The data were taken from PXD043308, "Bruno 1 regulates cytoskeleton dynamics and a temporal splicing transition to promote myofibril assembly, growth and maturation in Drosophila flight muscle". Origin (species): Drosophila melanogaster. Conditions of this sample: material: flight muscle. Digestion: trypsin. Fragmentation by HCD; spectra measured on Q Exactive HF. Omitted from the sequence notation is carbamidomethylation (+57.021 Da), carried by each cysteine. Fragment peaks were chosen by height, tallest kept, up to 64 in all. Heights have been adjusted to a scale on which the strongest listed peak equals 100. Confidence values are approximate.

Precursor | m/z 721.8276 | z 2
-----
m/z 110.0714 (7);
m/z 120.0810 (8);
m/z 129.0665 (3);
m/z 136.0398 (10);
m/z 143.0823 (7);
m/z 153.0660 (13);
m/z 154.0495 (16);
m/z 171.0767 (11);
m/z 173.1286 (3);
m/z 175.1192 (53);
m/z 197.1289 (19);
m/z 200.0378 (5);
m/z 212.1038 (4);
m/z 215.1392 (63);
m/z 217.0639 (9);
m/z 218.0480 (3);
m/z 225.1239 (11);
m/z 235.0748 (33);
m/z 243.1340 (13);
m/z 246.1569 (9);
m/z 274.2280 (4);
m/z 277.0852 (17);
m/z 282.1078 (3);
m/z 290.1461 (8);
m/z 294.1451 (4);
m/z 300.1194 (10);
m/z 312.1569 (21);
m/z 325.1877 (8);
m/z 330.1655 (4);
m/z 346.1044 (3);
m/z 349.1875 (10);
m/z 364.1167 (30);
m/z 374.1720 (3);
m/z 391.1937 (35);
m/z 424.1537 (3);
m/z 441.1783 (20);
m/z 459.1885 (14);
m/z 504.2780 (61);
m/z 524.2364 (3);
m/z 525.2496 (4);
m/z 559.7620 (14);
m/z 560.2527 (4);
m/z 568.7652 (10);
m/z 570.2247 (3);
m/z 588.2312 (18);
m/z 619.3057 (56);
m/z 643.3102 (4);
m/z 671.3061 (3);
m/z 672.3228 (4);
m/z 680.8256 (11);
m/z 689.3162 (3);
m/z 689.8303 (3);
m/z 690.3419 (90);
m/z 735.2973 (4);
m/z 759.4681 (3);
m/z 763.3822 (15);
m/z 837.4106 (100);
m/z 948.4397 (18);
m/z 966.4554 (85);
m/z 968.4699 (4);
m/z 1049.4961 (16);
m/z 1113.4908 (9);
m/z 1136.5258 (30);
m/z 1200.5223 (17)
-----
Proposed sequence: ELSM[+15.9949]EFADITDR
Conf.: very strong
Calculated monoisotopic mass: 1441.6395 Da | Mass error: +0.8 ppm | Backbone bonds with an ion: 10 of 11 | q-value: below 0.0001 | Neutral mass: 1441.641 Da | Order taken from the database: E1-L2
Marked peaks: [(120.0810, "immonium F"), (175.1192, "y1+"), (215.1392, "a2+"), (217.0639, "int(SM[+15.9949]-H2O)"), (225.1239, "b2-H2O+"), (235.0748, "int(SM[+15.9949])"), (243.1340, "b2+"), (277.0852, "int(M[+15.9949]E)"), (290.1461, "y2+"), (312.1569, "b3-H2O+"), (330.1655, "b3+"), (346.1044, "int(SM[+15.9949]E-H2O)"), (364.1167, "int(SM[+15.9949]E)"), (391.1937, "y3+"), (424.1537, "int(M[+15.9949]EF)"), (459.1885, "b4-H2O+"), (504.2780, "y4+"), (588.2312, "b5-H2O+"), (619.3057, "y5+"), (689.3162, "b6-CH4SO+"), (689.8303, "p-CH4SO++"), (690.3419, "y6+"), (735.2973, "b6-H2O+"), (837.4106, "y7+"), (948.4397, "y8-H2O+"), (966.4554, "y8+"), (1049.4961, "y9-CH4SO+"), (1113.4908, "y9+"), (1136.5258, "y10-CH4SO+"), (1200.5223, "y10+")]